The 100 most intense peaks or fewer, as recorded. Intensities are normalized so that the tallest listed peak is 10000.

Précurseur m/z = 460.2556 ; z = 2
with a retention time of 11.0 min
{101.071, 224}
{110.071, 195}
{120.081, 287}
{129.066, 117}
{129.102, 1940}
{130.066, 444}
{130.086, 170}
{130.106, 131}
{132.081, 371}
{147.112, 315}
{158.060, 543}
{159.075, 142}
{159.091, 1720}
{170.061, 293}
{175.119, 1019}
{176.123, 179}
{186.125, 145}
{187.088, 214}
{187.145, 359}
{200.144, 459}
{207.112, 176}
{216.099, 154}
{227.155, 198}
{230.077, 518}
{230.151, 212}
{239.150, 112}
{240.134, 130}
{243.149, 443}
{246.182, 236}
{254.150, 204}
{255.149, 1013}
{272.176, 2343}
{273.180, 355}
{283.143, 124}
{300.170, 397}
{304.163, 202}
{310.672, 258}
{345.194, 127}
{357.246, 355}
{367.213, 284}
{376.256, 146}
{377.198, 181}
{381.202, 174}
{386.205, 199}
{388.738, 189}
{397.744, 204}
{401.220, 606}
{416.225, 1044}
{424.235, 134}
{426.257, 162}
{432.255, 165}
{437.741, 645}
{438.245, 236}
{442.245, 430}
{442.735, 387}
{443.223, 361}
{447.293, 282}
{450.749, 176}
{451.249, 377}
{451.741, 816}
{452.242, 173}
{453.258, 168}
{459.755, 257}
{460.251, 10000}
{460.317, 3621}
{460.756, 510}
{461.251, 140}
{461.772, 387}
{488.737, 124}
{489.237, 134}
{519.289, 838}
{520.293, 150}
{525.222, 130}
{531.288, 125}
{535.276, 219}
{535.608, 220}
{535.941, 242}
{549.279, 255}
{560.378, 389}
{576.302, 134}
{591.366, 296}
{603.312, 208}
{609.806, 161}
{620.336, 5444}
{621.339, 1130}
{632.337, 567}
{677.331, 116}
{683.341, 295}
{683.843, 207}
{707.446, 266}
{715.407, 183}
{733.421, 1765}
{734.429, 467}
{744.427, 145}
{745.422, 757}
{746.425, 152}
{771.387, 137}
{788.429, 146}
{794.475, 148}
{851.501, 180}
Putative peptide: WLTSKER (prob. 0.99)
Modified residues: none
Formula: C41H66N12O12
Theoretical neutral mass: 918.4923 Da
Explained intensity: 54%
Source protein: Serine/threonine protein kinase (Amuc_0078, B2ULD4)
Location: 690-696
Order not shown by the fragments: none
Fragment matches: 175.119 y1, 304.163 y2, 432.255 y3, 519.289 y4, 620.336 y5, 310.672 y5(2+), 733.421 y6, 367.213 y6(2+), 300.170 b2, 401.220 b3, 603.312 y5-NH3, 715.407 y6-H2O, 272.176 a2, 451.249 precursor-H2O(2+), 451.741 precursor-NH3(2+), 460.251 precursor(2+), 159.091 imm W, 176.123 y1+i, 273.180 a2+i, 452.242 precursor-NH3(2+)+i, 460.756 precursor(2+)+i, 520.293 y4+i, 621.339 y5+i, 734.429 y6+i

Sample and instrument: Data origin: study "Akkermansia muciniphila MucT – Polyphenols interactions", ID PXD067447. This sample is of Akkermansia muciniphila ATCC BAA-835 origin. Experimental condition: strain: MucT (ATCC BAA-835); material: cells; medium: basal medium; treatment: vehicle control; time: 12 h. Digestion was done with trypsin. The mass spectrometer used was Orbitrap Exploris 480, with HCD as the fragmentation method.